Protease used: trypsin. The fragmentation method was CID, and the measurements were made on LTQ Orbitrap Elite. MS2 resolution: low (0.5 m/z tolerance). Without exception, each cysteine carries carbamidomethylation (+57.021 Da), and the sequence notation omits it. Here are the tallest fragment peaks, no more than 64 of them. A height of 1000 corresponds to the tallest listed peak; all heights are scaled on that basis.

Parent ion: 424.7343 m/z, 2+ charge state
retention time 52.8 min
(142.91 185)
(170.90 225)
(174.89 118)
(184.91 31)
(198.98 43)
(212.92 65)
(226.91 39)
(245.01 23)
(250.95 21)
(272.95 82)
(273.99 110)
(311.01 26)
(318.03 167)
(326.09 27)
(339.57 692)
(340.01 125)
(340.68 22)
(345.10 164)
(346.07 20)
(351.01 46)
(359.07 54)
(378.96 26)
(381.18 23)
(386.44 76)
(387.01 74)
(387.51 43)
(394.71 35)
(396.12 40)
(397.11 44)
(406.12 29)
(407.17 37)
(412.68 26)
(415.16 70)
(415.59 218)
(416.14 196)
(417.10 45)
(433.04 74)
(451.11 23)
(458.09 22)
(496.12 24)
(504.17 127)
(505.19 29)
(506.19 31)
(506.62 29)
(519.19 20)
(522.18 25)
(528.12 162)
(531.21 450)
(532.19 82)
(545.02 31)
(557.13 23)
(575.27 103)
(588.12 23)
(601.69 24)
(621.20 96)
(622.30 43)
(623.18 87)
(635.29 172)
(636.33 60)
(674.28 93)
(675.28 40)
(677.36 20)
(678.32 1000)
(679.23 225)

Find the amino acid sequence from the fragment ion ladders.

Since the precursor at m/z 424.7343 has charge 2+, its neutral mass is 847.454 Da.

Series: y; read from: C-terminus; start: water plus a proton (19.018):
y1 174.89: +155.87 = R
y2 273.99: +99.10 = V
y3 345.10: +71.11 = A
y4 416.14: +71.04 = A
y5 531.21: +115.07 = D
y6 678.32: +147.11 = F
Between the last y ion and the whole peptide (MH+): 170.14 = tentatively A + V, or G + L/I, order unknown

b-ion ladder, read starting at the N-terminus, from a single proton (1.007):
b2 170.90: +169.89 = tentatively A + V, or G + L/I, order unknown
b3 318.03: +147.13 = F
b4 433.04: +115.01 = D
b5 504.17: +71.13 = A
b6 575.27: +71.10 = A
b7 674.28: +99.01 = V
MH+ less water exceeds the last b ion by 156.17, corresponding to R

Combined: <169.89>FDAAVR. These steps give only the mass of each gap.

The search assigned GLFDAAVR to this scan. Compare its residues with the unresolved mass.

169.89 = GL (calculated 170.106)
The whole peptide comes to 847.455 Da, against 847.454 measured.

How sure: 99%
Peak labels: 142.91 is a2; 170.90 is b2; 174.89 is y1; 273.99 is y2; 318.03 is b3; 339.57 is y6++; 345.10 is y3; 415.16 is b4-H2O; 415.59 is parent-H2O++; 416.14 is y4; 417.10 is y4 isotope; 433.04 is b4; 504.17 is b5; 505.19 is b5 isotope; 531.21 is y5; 532.19 is y5 isotope; 557.13 is b6-H2O; 575.27 is b6; 674.28 is b7; 675.28 is b7 isotope; 678.32 is y6; 679.23 is y6 isotope